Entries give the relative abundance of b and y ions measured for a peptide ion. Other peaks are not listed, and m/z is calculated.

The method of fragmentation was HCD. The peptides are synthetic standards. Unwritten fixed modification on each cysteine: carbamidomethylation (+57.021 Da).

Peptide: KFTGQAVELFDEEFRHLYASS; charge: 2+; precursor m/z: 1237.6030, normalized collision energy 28
* (1365.668,1) b12
* (1353.607,2) y11
* (1238.580,100) y10
* (1236.626,5) b11
* (1185.082,6) b20^2+
* (1173.556,7) y20^2+
* (1141.566,11) b19^2+
* (1121.599,3) b10
* (1109.537,3) y9
* (1106.047,13) b18^2+
* (1100.021,7) y19^2+
* (1049.497,3) y18^2+
* (1024.515,14) b17^2+
* (1020.987,1) y17^2+
* (980.495,5) y8
* (974.531,5) b9
* (967.973,3) b16^2+
* (861.446,7) b8
* (833.426,3) y7
* (732.404,10) b7
* (677.325,4) y6
* (633.336,6) b6
* (562.298,3) b5
* (434.240,1) b4
* (377.218,2) b3
* (276.171,1) b2

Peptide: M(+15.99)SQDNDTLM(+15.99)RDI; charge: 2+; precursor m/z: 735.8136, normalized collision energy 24
* (1323.584,21) y11
* (1236.552,33) y10
* (1108.494,87) y9
* (1068.397,14) b9
* (993.467,58) y8
* (921.362,12) b8
* (879.424,36) y7
* (808.278,12) b7
* (764.397,56) y6
* (707.230,24) b6
* (670.266,100) b11^2+
* (663.349,42) y5
* (662.296,8) y11^2+
* (618.780,36) y10^2+
* (612.753,37) b10^2+
* (592.203,14) b5
* (550.265,66) y4
* (478.160,31) b4
* (403.230,61) y3
* (363.133,40) b3
* (247.129,10) y2
* (235.075,40) b2
* (132.102,3) y1

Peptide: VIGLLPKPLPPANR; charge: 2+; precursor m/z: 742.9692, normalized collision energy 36
* (1102.673,6) y10
* (989.589,100) y9
* (764.441,52) y7
* (554.305,24) y5
* (383.265,21) b4
* (270.181,48) b3
* (213.160,17) b2
* (175.119,33) y1

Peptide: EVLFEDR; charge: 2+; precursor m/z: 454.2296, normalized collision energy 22
* (778.409,2) y6
* (679.341,84) y5
* (566.257,100) y4
* (419.188,63) y3
* (389.708,2) y6^2+
* (342.202,4) b3
* (340.174,49) y5^2+
* (290.146,16) y2
* (283.632,12) y4^2+
* (229.118,24) b2
* (175.119,4) y1

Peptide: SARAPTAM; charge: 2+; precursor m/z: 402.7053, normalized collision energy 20
* (655.352,100) b7
* (646.334,5) y6
* (584.315,42) b6
* (490.233,1) y5
* (483.267,1) b5
* (419.196,2) y4
* (386.215,4) b4
* (328.180,15) b7^2+
* (315.178,3) b3
* (292.661,4) b6^2+
* (242.137,1) b5^2+
* (221.095,29) y2
* (159.076,3) b2
* (150.058,71) y1

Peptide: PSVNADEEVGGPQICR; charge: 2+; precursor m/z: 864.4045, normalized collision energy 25
* (1630.749,4) y15
* (1553.690,3) b15
* (1543.717,8) y14
* (1444.649,32) y13
* (1393.659,9) b14
* (1330.606,24) y12
* (1280.575,6) b13
* (1259.568,45) y11
* (1144.542,33) y10
* (1055.464,5) b11
* (1015.499,28) y9
* (998.443,9) b10
* (941.421,29) b9
* (886.456,41) y8
* (842.353,21) b8
* (815.878,3) y15^2+
* (787.388,100) y7
* (772.362,10) y14^2+
* (730.366,31) y6
* (722.828,3) y13^2+
* (713.310,9) b7
* (673.345,22) y5
* (584.267,23) b6
* (576.292,1) y4
* (469.241,17) b5
* (448.234,7) y3
* (398.203,15) b4
* (335.150,22) y2
* (284.160,12) b3
* (185.092,11) b2
* (175.119,7) y1

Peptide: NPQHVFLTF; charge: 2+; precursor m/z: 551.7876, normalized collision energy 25
* (988.525,1) y8
* (937.489,34) b8
* (836.441,85) b7
* (763.414,2) y6
* (723.357,47) b6
* (576.289,25) b5
* (527.286,3) y4
* (494.766,11) y8^2+
* (477.220,9) b4
* (469.248,37) b8^2+
* (446.240,7) y7^2+
* (418.724,23) b7^2+
* (380.218,7) y3
* (362.182,8) b6^2+
* (340.162,3) b3
* (267.134,100) y2
* (166.086,91) y1

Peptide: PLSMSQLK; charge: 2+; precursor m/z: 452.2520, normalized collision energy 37
* (806.444,46) y7
* (693.360,100) y6
* (606.328,20) y5
* (516.249,4) b5
* (475.287,50) y4
* (429.217,4) b4
* (388.255,12) y3
* (347.184,1) y6^2+
* (298.176,21) b3
* (260.197,49) y2
* (211.144,36) b2
* (147.113,39) y1

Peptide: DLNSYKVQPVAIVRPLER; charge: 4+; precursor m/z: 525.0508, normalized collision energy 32
* (948.479,2) b8
* (834.501,10) y14^2+
* (820.420,5) b7
* (752.970,24) y13^2+
* (688.922,56) y12^2+
* (664.864,2) b12^2+
* (639.388,40) y11^2+
* (623.695,75) y16^3+
* (585.681,21) y15^3+
* (575.359,100) y10^2+
* (556.670,9) y14^3+
* (526.832,8) y9^2+
* (514.298,4) y4
* (502.316,13) y13^3+
* (477.298,26) y8^2+
* (441.780,2) y7^2+
* (385.238,3) y6^2+
* (383.908,8) y10^3+
* (343.161,3) b3
* (229.118,22) b2
* (209.126,1) y3^2+
* (175.119,16) y1

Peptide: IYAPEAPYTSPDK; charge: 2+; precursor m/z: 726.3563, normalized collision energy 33
* (1338.621,6) y12
* (1175.558,37) y11
* (1104.521,91) y10
* (1007.468,23) y9
* (878.425,47) y8
* (807.388,84) y7
* (710.336,7) y6
* (645.324,1) b6
* (588.283,9) y11^2+
* (552.764,69) y10^2+
* (547.272,14) y5
* (504.238,1) y9^2+
* (446.225,14) y4
* (439.716,3) y8^2+
* (404.198,7) y7^2+
* (359.193,22) y3
* (348.192,16) b3
* (277.155,100) b2
* (262.140,2) y2
* (147.113,5) y1